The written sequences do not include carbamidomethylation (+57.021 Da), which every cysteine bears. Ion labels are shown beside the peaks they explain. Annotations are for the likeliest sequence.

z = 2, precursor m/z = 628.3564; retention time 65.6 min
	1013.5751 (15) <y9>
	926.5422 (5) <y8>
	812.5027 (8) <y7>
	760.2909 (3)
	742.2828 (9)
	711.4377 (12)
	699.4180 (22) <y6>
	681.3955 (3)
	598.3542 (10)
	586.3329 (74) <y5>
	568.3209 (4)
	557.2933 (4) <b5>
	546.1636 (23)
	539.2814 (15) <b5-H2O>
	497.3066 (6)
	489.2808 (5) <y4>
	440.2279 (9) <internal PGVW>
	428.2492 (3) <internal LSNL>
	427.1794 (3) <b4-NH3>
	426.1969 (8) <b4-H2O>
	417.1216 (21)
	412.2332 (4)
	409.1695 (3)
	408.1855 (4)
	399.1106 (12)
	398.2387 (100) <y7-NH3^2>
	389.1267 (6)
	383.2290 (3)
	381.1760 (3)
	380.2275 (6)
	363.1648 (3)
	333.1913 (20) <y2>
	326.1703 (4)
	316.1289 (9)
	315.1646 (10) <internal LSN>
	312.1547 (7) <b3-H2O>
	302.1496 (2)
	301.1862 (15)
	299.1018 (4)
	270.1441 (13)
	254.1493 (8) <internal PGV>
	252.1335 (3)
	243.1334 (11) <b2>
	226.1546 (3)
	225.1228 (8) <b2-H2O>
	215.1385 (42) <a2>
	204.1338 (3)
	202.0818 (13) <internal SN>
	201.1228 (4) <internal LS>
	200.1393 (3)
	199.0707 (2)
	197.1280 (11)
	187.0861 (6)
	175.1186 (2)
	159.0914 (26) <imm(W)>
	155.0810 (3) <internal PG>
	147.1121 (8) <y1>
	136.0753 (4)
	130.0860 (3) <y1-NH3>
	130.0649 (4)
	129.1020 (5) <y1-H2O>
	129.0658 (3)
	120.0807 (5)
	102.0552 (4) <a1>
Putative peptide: ELSNLLPGVWK
ID confidence: 0.99
Modifications: none
Error: +0.8 ppm
Share of listed intensity explained: 66%
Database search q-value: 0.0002
Source protein: Uncharacterized protein LOC116292464 (LOC116292464, A0A6P8HL40)
Residues: 102-112
Measured neutral mass: 1254.698 Da

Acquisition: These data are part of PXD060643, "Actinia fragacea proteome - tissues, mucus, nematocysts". Derived from Actinia fragacea. The sample: extract: SDT buffer protein extract, trypsin digest. Protein digestion was performed with trypsin. Measurements were performed with Q Exactive HF as the instrument.